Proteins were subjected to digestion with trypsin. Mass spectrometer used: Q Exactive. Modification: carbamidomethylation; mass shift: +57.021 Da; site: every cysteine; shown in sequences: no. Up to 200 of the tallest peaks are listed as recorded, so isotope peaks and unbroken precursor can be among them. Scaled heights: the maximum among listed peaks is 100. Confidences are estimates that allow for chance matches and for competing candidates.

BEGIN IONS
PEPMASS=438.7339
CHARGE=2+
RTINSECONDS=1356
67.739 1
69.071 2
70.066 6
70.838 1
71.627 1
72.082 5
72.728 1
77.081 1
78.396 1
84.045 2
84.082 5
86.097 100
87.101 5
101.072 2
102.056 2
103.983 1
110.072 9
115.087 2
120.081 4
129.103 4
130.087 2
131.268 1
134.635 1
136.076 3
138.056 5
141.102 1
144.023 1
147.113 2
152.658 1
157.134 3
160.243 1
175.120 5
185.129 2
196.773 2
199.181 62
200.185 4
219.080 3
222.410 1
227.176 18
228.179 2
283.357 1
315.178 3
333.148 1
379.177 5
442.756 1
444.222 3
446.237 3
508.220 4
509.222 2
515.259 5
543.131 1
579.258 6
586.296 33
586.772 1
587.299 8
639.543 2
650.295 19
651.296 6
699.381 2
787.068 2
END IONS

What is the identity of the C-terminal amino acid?
The residue is arginine (R).

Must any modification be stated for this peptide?
Yes: oxidation on M6.

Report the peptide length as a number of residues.
Residues: 8.

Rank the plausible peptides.
LIAAEM(ox)GR
Posterior probability: 99%

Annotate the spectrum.
imm. E-H2O = 84.045, imm. L/I = 86.097, imm. L/I 13C = 87.101, imm. E = 102.056, int(IA-CO) = 157.134, y1 = 175.120, int(IA) = 185.129, a2 = 199.181, a2 13C = 200.185, b2 = 227.176, b2 13C = 228.179, y3-CH4SO = 315.178, y3 = 379.177, y4-CH4SO = 444.222, y4 = 508.220, y4 13C = 509.222, y5-CH4SO = 515.259, y5 = 579.258, y6-CH4SO = 586.296, y6-CH4SO 13C = 587.299, y6 = 650.295, y6 13C = 651.296, y7-CH4SO = 699.381

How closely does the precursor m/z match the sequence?
theoretical_mz=438.7340; error=-0.3 ppm.

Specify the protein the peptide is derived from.
ethanolamine kinase (LOC127352879, A0A8P4G6S4), residues 136 to 143.

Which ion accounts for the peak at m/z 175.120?
m/z 175.120 is due to y1, that is, the last residue (R), charge 1+.